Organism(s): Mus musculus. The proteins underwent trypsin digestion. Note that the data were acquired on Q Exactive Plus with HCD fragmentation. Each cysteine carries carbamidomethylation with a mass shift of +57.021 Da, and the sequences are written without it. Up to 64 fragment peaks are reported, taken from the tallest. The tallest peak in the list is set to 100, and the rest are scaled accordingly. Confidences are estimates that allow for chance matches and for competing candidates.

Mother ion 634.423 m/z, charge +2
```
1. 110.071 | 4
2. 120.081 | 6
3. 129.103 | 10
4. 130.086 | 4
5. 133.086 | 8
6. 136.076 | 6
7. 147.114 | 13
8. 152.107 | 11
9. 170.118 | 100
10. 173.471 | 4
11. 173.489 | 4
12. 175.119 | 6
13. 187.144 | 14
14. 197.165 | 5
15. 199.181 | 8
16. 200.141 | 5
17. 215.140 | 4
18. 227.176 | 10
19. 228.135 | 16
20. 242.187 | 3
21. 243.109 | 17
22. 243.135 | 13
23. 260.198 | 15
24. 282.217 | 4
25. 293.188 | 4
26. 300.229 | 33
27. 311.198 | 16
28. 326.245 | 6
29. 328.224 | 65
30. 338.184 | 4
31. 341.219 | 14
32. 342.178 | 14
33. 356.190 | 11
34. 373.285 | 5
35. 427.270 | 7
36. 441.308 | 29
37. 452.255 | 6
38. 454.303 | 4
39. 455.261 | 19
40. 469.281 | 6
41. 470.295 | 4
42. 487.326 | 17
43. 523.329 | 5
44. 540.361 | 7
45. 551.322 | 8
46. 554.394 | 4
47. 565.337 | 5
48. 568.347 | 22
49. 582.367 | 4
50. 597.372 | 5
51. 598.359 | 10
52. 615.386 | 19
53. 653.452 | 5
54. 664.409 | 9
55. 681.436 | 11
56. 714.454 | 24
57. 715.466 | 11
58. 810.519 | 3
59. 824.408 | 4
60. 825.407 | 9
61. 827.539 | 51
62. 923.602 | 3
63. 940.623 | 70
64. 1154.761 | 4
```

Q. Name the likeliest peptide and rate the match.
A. LK(+86.04)LLVQNILK
Conf.: 90%

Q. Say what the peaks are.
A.
* 129.10 = y1-H2O
* 130.09 = y1-NH3
* 147.11 = y1
* 199.18 = int LL-CO
* 200.14 = int VQ-CO
* 227.18 = int LL
* 228.14 = int VQ
* 242.19 = y2-H2O
* 243.11 = int QN
* 260.20 = y2
* 300.23 = a2
* 311.20 = b2-NH3
* 326.25 = int LLV
* 328.22 = b2
* 341.22 = int LVQ
* 342.18 = int VQN
* 373.29 = y3
* 441.31 = b3
* 454.30 = int LLVQ
* 455.26 = int LVQN
* 469.28 = int QNIL
* 470.30 = y4-NH3
* 487.33 = y4
* 554.39 = b4
* 598.36 = y5-NH3
* 615.39 = y5
* 714.45 = y6
* 810.52 = y7-NH3
* 827.54 = y7
* 923.60 = y8-NH3
* 940.62 = y8
* 1154.76 = y9

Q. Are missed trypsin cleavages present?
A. No missed sites.

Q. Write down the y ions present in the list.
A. y1, y2, y3, y4, y5, y6, y7, y8 and y9.

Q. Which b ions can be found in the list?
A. b2, b3 and b4.

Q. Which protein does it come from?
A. Ephexin-1 (Ngef, Q8CHT1), residues 419 to 428.